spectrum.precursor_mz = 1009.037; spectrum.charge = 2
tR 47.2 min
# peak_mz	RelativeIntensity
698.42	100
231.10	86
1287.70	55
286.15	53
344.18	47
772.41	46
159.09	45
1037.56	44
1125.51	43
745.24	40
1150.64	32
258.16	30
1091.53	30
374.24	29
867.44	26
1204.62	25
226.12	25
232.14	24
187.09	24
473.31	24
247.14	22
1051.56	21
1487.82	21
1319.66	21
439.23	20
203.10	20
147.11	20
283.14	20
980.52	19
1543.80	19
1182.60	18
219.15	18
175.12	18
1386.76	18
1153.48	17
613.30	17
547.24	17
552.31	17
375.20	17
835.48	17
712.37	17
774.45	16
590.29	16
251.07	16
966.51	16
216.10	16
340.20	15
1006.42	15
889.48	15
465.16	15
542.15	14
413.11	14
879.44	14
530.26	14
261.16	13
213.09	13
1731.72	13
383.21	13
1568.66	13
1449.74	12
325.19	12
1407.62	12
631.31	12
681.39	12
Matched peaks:
- 147.11: y1 +K
- 374.24: y3 +NL
- 473.31: y4 +V
- 698.42: y6 +PQ
- 835.48: y7 +H
- 966.51: y8 +M
- 1037.56: y9 +A
- 1150.64: y10 +L
- 1287.70: y11 +H
- 1386.76: y12 +V
- 1487.82: y13 +T
- 231.10: b2 +TE
- 344.18: b3 +L
- 530.26: b4 +W
- 631.31: b5 +T
- 867.44: b7 +VH
- 980.52: b8 +L
- 1051.56: b9 +A
- 1182.60: b10 +M
- 1319.66: b11 +H
- 879.44: b15^2
- 681.39: y6-NH3
- 213.09: b2-H2O
- 613.30: b5-H2O
- 712.37: b6-H2O
- 203.10: a2
- 226.12: internal PQ
- 325.19: internal PQV
- 439.23: internal PQVN
- 552.31: internal PQVNL
- 159.09: Imm-W
Best candidate: TELWTVHLAMHPQVNLK (prob. 99%)
Elemental formula: C92H145N25O24S
Matched intensity: 55%
Measured neutral mass: 2016.059 Da

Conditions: Proteins of the sea anemone Heteractis magnifica tentacle and column were profiled by integrating transcriptome and shotgun proteomics to catalogue venom and functional protein families. This deposit holds tissue proteome runs; the tissues were compared descriptively. The peptides result from digestion with trypsin. The spectra come from Q Exactive, and fragmentation was by HCD.